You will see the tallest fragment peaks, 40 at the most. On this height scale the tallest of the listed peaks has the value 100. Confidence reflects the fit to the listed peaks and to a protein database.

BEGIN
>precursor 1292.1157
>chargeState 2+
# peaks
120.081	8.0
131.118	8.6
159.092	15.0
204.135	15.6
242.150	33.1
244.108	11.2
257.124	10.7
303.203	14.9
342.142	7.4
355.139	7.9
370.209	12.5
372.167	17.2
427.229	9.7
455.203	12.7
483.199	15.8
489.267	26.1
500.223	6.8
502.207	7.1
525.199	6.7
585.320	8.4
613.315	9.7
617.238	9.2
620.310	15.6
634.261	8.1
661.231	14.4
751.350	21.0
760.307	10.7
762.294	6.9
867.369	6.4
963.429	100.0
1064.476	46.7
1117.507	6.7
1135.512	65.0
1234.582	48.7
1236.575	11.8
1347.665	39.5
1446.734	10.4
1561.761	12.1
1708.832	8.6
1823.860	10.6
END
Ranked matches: {"IQQGWFDFDVIVATPDMMGEVGK": "99%"}
Monoisotopic mass: 2582.2185 Da
Mass error: -0.7 ppm
Backbone bonds with an ion: 18 of 22
Measured neutral mass: 2582.217 Da
Order not shown by the fragments: I1-Q2, P15-D16, G19-E20, G22-K23
Peak annotations:
- 204.135: y2
- 303.203: y3
- 489.267: y5
- 620.310: y6
- 751.350: y7
- 963.429: y9
- 1064.476: y10
- 1135.512: y11
- 1234.582: y12
- 1347.665: y13
- 1446.734: y14
- 1561.761: y15
- 1708.832: y16
- 1823.860: y17
- 242.150: b2
- 370.209: b3
- 427.229: b4
- 613.315: b5
- 1236.575: b10
- 1117.507: y11-H2O
- 244.108: internal GW
- 257.124: internal QQ
- 372.167: internal QGW
- 500.223: internal QQGW
- 525.199: internal FDFD
- 661.231: internal PDMMGE
- 120.081: immonium F
- 159.092: immonium W

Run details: The biological material was derived from Bacillus subtilis subsp. subtilis str. 168. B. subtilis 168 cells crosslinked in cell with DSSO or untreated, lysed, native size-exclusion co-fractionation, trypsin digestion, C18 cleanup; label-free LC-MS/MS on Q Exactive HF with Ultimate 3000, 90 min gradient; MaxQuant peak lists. The sample: strain: 168. Digestion was done with trypsin.